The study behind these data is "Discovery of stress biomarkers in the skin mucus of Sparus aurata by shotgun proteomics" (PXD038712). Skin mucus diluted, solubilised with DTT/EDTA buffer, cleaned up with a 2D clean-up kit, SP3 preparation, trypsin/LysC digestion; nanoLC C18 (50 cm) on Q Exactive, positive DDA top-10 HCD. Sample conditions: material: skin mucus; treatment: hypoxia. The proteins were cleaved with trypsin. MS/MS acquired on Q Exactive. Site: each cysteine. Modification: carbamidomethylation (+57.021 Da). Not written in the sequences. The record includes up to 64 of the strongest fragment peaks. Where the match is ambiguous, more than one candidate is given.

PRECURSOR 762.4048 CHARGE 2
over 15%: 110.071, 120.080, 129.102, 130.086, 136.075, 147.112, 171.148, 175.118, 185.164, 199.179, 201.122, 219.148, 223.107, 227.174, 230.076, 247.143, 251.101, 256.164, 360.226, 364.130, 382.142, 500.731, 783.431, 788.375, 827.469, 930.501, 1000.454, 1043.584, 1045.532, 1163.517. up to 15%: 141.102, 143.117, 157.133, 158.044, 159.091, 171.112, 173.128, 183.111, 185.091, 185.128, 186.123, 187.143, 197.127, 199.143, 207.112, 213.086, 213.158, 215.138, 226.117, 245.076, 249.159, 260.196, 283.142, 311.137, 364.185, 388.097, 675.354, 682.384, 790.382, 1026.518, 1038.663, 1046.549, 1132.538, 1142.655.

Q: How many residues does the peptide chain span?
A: Residue count: 13.

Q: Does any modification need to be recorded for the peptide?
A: None to report.

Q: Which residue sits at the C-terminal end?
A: K (lysine).

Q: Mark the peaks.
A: 147.112 [y1 +K], 260.196 [y2 +L], 682.384 [y6], 783.431 [y7 +T], 930.501 [y8 +F], 1043.584 [y9 +L], 1142.655 [y10 +V], 251.101 [b2 +YS], 382.142 [b3 +M], 129.102 [y1-H2O], 130.086 [y1-NH3], 364.130 [b3-H2O], 223.107 [a2], 110.071 [immonium H], 120.080 [immonium F], 136.075 [immonium Y]

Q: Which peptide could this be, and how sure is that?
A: {"YSMVLFTHGDLLK": 0.90}
Likely also present: FVLYPDQNGQWR [z=2] - 175.118 [y1], 247.143 [b2], 360.226 [b3], 788.375 [y6], 1000.454 [y8], 1163.517 [y9]